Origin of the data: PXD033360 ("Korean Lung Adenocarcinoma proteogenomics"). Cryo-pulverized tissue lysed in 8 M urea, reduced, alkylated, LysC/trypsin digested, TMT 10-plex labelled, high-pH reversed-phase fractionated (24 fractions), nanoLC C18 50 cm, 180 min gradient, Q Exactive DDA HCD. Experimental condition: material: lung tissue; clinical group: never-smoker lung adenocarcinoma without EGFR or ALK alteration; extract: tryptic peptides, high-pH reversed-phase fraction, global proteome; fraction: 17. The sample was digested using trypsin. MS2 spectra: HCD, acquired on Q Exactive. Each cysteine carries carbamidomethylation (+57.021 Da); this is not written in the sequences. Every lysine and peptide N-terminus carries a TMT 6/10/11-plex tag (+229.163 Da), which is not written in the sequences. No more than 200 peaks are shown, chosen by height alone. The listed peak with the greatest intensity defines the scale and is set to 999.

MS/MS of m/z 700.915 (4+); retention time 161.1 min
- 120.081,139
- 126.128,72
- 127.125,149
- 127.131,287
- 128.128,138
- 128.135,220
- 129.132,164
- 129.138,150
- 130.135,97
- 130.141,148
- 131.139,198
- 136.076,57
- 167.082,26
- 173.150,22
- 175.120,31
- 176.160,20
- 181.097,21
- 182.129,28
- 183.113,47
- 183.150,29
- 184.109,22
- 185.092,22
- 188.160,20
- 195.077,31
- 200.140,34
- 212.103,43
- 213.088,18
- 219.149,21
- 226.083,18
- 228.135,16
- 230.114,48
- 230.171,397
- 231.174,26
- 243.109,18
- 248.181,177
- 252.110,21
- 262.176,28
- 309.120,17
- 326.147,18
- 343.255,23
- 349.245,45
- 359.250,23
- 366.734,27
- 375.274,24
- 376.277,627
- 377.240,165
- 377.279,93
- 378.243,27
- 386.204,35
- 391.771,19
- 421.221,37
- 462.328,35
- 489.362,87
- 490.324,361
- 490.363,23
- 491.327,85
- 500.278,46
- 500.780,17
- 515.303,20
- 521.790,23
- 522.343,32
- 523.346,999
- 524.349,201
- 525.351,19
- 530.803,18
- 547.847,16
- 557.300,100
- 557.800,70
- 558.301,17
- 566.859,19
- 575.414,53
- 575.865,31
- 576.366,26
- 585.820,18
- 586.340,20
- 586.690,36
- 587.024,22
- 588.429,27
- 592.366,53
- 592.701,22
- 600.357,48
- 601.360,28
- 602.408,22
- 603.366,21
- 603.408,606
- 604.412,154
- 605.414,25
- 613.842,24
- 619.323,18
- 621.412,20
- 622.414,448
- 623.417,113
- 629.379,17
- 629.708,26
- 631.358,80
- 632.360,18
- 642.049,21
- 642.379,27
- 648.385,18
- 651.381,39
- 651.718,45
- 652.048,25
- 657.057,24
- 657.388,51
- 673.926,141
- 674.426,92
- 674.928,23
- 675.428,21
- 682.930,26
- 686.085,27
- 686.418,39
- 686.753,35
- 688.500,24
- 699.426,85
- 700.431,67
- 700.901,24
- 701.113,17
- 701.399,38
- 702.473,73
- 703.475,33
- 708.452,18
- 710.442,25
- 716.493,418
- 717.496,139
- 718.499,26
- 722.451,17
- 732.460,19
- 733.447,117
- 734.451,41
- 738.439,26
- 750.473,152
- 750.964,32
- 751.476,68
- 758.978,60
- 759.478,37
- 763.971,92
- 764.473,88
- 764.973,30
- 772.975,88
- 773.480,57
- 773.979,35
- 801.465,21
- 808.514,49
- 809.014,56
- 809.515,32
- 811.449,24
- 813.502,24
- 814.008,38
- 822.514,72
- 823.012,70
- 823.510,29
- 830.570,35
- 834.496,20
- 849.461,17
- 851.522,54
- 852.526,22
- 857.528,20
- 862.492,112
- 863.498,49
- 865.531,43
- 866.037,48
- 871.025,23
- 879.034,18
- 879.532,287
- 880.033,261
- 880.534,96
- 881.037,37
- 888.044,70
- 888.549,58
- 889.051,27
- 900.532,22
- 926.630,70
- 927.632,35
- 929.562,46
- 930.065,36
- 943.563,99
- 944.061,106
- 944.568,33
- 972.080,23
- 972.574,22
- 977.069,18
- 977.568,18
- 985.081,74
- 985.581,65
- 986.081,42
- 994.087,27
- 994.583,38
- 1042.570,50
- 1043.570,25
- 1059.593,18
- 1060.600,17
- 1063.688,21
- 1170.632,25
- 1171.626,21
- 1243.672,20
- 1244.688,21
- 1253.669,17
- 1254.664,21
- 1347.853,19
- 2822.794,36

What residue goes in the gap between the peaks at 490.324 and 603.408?
It works out to 113.084, which fits leucine or isoleucine (L/I) (residue mass 113.084).

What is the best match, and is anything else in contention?
FLIIPLHSLM(+15.99)PTVNQTQVFK
Confidence: 90%

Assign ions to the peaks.
y1+ 376.277
y2+ 523.346
y2++ 262.176
y3+ 622.414
y4+ 750.473
y5+ 851.522
b1+ 377.240
b2+ 490.324
b3+ 603.408
b4+ 716.493
b6+ 926.630
b7+ 1063.688
b8++ 575.865
y1-NH3+ 359.250
y4-H2O+ 732.460
y4-NH3+ 733.447
y5-NH3+ 834.496
b8-H2O++ 566.859
a1+ 349.245
a2+ 462.328
a3+ 575.414
a4+ 688.500
QV-CO internal 200.140
QT-H2O internal 212.103
QV internal 228.135
QT internal 230.114
NQ internal 243.109
imm F 120.081
whole tag 230.171
reporter ion 126.128
reporter ion 127.125
reporter ion 127.131
reporter ion 128.128
reporter ion 128.135
reporter ion 129.132
reporter ion 129.138
reporter ion 130.135
reporter ion 130.141
reporter ion 131.139
whole tag isotope 231.174
y1+ isotope 377.279
b1+ isotope 378.243
b2+ isotope 491.327
y2+ isotope 524.349
y2+ 2nd isotope 525.351
b8++ isotope 576.366
b3+ isotope 604.412
b3+ 2nd isotope 605.414
y3+ isotope 623.417
b4+ isotope 717.496
b4+ 2nd isotope 718.499
y4-NH3+ isotope 734.451
y4+ isotope 751.476
y5+ isotope 852.526
b6+ isotope 927.632

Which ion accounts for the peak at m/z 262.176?
m/z 262.176, ion y2++, the last 2 residues (FK), charge 2+.